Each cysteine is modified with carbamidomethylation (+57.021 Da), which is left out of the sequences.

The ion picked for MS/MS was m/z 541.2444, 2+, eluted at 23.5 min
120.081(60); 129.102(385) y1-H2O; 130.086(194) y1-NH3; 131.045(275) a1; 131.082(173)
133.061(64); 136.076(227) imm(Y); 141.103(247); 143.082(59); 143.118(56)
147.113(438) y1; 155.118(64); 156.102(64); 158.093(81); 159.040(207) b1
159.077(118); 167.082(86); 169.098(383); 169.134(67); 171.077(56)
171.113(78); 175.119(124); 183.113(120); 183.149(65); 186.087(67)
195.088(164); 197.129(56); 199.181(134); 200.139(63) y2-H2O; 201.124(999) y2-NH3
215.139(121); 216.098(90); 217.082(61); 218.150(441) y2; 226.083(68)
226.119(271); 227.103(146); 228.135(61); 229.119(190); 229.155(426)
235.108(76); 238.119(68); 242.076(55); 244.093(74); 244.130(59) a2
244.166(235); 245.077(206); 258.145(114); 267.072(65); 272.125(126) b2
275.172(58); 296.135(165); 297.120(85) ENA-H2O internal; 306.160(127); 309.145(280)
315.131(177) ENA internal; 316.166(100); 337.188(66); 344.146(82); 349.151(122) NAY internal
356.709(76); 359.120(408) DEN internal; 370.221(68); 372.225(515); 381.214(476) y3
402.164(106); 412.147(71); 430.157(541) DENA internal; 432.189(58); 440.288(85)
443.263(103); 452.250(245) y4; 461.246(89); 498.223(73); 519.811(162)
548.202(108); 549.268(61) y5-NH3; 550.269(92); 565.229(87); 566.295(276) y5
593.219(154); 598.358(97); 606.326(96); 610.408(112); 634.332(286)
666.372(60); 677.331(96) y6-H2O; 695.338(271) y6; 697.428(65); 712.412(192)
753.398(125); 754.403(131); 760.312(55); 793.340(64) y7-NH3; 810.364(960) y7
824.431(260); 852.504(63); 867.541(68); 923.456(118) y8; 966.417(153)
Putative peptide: [Carbamyl]-DIDENAYAK (confidence 99%)
Mods: carbamylation on the N-terminus
Elemental formula: C45H68N12O19
Monoisotopic mass: 1080.4724 Da
Backbone bonds with an ion: 8 of 8
Observed mass: 1080.474 Da
Order not shown by the fragments: none

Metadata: The analysed material came from Homo sapiens. Proteolysis was carried out with trypsin. Ion dissociation was performed by HCD.